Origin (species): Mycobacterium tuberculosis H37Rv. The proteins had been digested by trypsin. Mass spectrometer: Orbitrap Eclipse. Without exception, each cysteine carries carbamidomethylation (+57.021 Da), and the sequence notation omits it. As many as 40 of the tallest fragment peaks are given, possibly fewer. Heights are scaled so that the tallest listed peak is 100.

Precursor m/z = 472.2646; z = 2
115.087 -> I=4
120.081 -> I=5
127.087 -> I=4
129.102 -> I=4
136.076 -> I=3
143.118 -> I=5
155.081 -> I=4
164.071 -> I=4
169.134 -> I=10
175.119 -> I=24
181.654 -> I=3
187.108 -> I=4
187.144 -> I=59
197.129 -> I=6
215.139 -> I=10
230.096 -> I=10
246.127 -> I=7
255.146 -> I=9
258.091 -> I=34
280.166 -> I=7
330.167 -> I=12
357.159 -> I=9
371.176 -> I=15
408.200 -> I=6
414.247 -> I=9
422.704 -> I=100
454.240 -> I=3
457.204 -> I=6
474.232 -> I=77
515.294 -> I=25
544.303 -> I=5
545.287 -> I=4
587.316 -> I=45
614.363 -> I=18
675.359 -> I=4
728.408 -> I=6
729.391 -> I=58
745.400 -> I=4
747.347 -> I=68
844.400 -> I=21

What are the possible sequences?
TLDVTAAPR
ID confidence: 0.99

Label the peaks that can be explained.
175.119 y1
187.144 a2
197.129 b2-H2O
215.139 b2
255.146 y2-NH3
330.167 b3
414.247 y4
515.294 y5
614.363 y6
729.391 y7

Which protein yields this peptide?
Probable 2-succinylbenzoate--CoA ligase (menE, P9WQ39), residues 344 to 352.

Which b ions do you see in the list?
b2 and b3.

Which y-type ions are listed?
y1, y4, y5, y6 and y7.

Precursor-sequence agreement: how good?
The error is +1.3 ppm relative to the theoretical m/z of 472.2640.